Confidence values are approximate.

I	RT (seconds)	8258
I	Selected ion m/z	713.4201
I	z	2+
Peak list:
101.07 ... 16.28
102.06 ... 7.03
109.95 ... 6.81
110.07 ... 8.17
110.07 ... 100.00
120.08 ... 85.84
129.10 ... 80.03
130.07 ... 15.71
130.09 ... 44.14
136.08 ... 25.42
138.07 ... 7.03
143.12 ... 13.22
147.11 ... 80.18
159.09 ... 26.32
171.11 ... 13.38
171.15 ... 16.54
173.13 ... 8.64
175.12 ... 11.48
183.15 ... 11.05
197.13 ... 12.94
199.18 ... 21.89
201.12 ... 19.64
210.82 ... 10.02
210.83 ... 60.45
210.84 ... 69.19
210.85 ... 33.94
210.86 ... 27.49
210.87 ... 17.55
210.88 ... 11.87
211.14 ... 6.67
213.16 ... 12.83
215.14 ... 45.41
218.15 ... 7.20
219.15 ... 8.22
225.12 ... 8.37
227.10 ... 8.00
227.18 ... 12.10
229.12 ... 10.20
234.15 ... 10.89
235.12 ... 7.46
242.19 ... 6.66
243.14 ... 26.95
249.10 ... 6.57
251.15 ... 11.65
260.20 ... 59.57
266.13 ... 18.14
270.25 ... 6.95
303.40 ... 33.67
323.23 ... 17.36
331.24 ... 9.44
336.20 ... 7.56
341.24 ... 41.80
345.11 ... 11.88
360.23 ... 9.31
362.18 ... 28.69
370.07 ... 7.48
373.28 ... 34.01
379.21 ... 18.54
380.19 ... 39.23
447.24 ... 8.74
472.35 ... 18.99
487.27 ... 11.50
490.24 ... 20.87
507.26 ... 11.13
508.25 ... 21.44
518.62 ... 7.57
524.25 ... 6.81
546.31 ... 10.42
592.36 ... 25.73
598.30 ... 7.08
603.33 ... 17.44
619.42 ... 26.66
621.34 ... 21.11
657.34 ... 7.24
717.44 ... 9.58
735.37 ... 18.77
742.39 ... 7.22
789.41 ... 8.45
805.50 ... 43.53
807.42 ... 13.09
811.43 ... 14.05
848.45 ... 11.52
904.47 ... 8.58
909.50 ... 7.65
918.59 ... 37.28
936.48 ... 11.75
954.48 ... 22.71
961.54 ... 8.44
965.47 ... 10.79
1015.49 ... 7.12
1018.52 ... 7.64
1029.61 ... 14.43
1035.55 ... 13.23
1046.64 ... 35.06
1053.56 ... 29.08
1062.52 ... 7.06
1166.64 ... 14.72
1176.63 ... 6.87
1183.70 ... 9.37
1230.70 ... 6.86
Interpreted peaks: 147.11 (y1), 260.20 (y2), 373.28 (y3), 472.35 (y4), 619.42 (y5), 805.50 (y6), 918.59 (y7), 1046.64 (y8), 1183.70 (y9), 592.36 (y9^2+), 243.14 (b2), 380.19 (b3), 508.25 (b4), 621.34 (b5), 807.42 (b6), 954.48 (b7), 1053.56 (b8), 1166.64 (b9), 129.10 (y1-H2O), 130.09 (y1-NH3), 242.19 (y2-H2O), 1029.61 (y8-NH3), 225.12 (b2-H2O), 362.18 (b3-H2O), 490.24 (b4-H2O), 603.33 (b5-H2O), 789.41 (b6-H2O), 936.48 (b7-H2O), 1035.55 (b8-H2O), 102.06 (a1), 215.14 (a2), 199.18 (int(LL-CO)), 213.16 (int(VL)), 227.18 (int(LL)), 251.15 (int(LH)), 266.13 (int(HQ)), 360.23 (int(FVL)), 379.21 (int(LHQ)), 447.24 (int(LWF)), 546.31 (int(LWFV)), 101.07 (immonium Q), 110.07 (immonium H), 120.08 (immonium F), 159.09 (immonium W)
Leading candidate: ELHQLWFVLLK
Posterior probability: 99%
Runners-up: nothing close
PTMs: none | Chemical formula: C71H108N16O15 | Calculated mass: 1424.8180 Da | Precursor mass error: +5.4 ppm | Intensity explained: 61% | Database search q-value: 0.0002 | From protein: Large ribosomal subunit protein uL29m (mRpL47, Q8T3V6) | Species: Drosophila melanogaster | Observed mass: 1424.826 Da | Residues the ladder does not order: E1-L2

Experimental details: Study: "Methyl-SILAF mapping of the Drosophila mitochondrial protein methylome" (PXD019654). Sample source (organism): Drosophila melanogaster. Proteins were cut into peptides with trypsin. Which fragmentation method? HCD.